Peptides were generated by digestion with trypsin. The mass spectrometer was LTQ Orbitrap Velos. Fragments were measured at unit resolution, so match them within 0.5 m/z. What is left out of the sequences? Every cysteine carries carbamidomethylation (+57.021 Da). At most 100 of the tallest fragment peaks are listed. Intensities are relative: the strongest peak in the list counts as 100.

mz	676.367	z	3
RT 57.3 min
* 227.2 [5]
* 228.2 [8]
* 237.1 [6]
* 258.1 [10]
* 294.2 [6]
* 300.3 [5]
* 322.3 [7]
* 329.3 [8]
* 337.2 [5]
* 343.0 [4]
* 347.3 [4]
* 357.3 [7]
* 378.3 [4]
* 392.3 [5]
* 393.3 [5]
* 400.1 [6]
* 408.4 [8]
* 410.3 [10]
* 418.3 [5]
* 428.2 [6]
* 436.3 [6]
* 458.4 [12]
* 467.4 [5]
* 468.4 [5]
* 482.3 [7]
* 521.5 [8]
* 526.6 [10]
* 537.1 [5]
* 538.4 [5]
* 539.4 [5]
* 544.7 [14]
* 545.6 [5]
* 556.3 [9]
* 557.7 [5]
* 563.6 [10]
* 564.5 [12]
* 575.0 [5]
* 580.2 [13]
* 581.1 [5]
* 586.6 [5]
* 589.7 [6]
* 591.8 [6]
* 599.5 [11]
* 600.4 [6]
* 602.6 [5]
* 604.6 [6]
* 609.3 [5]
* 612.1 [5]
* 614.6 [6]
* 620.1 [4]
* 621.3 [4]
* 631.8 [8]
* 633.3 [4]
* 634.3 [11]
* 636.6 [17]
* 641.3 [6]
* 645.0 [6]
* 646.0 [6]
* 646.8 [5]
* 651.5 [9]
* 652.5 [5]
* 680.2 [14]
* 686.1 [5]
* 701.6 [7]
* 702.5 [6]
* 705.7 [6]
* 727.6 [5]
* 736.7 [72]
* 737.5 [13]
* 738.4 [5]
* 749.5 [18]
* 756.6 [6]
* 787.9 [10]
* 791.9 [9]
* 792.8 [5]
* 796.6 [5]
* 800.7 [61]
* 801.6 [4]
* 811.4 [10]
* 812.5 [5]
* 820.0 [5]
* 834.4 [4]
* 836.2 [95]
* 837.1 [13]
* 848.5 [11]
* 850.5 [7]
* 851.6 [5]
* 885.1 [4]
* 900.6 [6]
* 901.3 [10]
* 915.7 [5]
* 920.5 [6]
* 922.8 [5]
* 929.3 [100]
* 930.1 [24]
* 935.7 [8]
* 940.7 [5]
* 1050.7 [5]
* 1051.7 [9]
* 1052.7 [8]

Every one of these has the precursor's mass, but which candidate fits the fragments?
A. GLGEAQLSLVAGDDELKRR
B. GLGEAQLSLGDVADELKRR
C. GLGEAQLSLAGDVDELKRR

It is C, GLGEAQLSLAGDVDELKRR.

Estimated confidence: confident, 99%
Annotated peaks:
- 929.3: y17^2+
- 836.2: y15^2+
- 736.7: y13^2+
- 800.7: y14^2+
- 636.6: y11^2+
- 544.7: y9^2+
- 680.2: y12^2+
- 580.2: y10^2+
- 458.4: y7^2+
- 410.3: b5-18
- 651.5: b7-18 or y18-18^3+
- 556.3: b6
- 228.2: b3
- 701.6: y5
- 428.2: b5
- 915.7: y7
- 940.7: b10